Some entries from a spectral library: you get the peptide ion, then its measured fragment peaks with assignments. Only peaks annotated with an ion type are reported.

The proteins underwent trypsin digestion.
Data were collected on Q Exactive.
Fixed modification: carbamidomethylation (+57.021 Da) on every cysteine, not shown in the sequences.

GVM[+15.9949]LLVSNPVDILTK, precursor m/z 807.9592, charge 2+
129.102   366 = a2
147.112   116 = y1
157.097   322 = b2
230.150   68 = y2-H2O
233.130   374 = internal-M[+15.9949]L-CO
240.133   73 = b3-CH4SO
248.160   92 = y2
261.126   223 = internal-M[+15.9949]L
304.131   1000 = b3
312.156   591 = internal-PVD
374.210   132 = internal-M[+15.9949]LL
389.220   138 = a4
417.216   209 = b4
466.298   132 = b5-CH4SO
474.327   131 = y4
538.325   113 = internal-PVDIL
785.471   238 = y7
986.551   396 = y9
1085.618   327 = y10
Posterior probability: 99%

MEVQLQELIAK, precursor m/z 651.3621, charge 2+
101.071   63 = Q immonium
102.055   35 = E immonium
104.053   615 = M immonium
129.102   276 = y1-H2O
130.086   117 = y1-NH3
147.113   228 = y1
200.139   87 = y2-H2O
201.123   128 = y2-NH3
218.150   252 = y2
233.096   584 = a2
261.091   1000 = b2
331.234   140 = y3
353.183   66 = internal-LQE-H2O
371.193   248 = internal-LQE
444.315   85 = y4
484.276   120 = internal-LQEL
701.418   60 = y6
814.499   235 = y7
925.530   84 = y8-NH3
942.561   78 = y8
1041.629   74 = y9
Posterior probability: 99%